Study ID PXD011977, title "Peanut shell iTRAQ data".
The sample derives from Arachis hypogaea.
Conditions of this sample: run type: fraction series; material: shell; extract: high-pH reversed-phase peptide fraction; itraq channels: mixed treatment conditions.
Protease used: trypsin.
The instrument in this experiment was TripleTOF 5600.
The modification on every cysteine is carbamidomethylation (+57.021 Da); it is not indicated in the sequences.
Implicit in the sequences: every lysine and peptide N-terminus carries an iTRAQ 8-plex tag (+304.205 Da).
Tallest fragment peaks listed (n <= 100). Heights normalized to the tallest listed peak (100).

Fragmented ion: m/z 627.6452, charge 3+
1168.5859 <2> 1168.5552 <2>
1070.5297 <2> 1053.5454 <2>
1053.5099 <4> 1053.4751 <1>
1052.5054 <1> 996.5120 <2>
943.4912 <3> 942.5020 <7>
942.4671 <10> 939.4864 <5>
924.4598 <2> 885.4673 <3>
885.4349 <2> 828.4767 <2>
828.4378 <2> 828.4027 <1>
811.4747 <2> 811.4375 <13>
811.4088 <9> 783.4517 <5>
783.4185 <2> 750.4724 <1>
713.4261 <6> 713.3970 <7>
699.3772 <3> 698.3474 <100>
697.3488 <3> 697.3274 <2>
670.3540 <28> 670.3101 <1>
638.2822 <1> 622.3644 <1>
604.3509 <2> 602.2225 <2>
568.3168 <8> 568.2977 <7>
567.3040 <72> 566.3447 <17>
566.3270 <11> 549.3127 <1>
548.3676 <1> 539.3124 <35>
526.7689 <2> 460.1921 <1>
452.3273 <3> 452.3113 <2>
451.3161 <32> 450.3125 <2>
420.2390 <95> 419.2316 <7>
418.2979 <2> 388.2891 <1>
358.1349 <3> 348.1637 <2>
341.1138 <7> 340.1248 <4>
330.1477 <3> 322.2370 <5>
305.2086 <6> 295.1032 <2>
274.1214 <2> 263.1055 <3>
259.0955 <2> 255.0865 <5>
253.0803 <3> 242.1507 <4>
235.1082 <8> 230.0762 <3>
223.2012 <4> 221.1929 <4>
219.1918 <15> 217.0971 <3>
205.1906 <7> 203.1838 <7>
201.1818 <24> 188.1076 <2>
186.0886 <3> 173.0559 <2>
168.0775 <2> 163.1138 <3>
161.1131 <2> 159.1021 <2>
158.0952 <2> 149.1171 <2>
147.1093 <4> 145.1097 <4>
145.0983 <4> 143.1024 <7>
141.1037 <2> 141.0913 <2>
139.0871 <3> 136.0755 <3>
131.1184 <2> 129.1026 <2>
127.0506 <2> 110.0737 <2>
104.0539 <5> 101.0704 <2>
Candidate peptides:
* DFMIQGGDFDK - confident
PTMs: only the fixed ones; Molecular formula: C70[13C]14H129N19[15N]2O25S; Calculated monoisotopic mass: 1879.9600 Da; Cleavages seen: 10 of 10; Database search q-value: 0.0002; Observed mass: 1879.914 Da; Stretches of unproven order: none
Fragment ions: [(698.3474, "b3+"), (420.2390, "b1+"), (567.3040, "b2+"), (539.3124, "a2+"), (451.3161, "y1+"), (670.3540, "a3+"), (566.3447, "y2+"), (811.4375, "b4+"), (942.4671, "y6+"), (811.4088, "y4-NH3+"), (568.3168, "b2+ M+1"), (235.1082, "internal-DF-CO"), (568.2977, "b2+ M+1"), (713.4261, "y3+"), (305.2086, "cleaved tag"), (104.0539, "imm(M)"), (939.4864, "b5+"), (1053.5099, "y7-NH3+"), (242.1507, "internal-IQ"), (230.0762, "internal-GGD"), (263.1055, "internal-DF"), (885.4673, "y5+"), (186.0886, "internal-QG"), (452.3273, "y1+ M+1"), (358.1349, "internal-QGGD"), (828.4378, "y4+"), (158.0952, "internal-QG-CO"), (1168.5552, "b8+"), (1070.5297, "y7+"), (924.4598, "y6-H2O+"), (101.0704, "imm(Q)"), (173.0559, "internal-GD"), (526.7689, "y7-H2O++"), (1053.5454, "b7+"), (452.3113, "y1+ M+1"), (996.5120, "b6+")]